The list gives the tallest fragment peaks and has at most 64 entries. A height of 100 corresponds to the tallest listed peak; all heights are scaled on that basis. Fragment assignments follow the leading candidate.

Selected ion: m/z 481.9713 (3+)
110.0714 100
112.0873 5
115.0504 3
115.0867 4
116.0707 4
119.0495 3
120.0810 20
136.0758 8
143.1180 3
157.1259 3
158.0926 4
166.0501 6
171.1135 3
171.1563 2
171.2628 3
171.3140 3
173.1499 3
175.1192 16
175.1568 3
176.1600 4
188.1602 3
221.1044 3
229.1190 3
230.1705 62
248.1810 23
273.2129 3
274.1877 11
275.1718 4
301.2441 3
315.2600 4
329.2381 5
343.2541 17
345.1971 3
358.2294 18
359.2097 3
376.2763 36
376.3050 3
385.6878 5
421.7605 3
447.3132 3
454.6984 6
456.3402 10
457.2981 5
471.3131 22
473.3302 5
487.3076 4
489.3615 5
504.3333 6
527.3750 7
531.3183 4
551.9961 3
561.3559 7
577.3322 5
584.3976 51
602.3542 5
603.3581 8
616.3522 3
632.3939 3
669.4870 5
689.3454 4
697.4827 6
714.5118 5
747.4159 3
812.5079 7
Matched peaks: 230.17 tag ion; 358.23 b1; 376.28 y1; 471.31 b2; 487.31 y2-NH3; 504.33 y2; 561.36 y3; 584.40 b3; 632.39 y4; 669.49 a4; 697.48 b4; 747.42 y5; 812.51 b5
Candidate: (tmt)-QLIIDAGQK(tmt)
Estimated confidence: firm
Other candidates: nothing close
Theoretical neutral mass: 1442.8863 Da | Error: +4.0 ppm | Bonds covered: 8 of 8 | Measured neutral mass: 1442.892 Da | Order not shown by the fragments: none

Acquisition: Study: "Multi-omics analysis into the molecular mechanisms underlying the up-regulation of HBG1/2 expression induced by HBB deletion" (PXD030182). The sample derives from Homo sapiens. Recorded for this sample: strain: HUDEP2; material: cells; mixed conditions: wild type and HBB knockout. The enzyme used for digestion was trypsin. Fragment spectra were generated by HCD and measured on LTQ Orbitrap.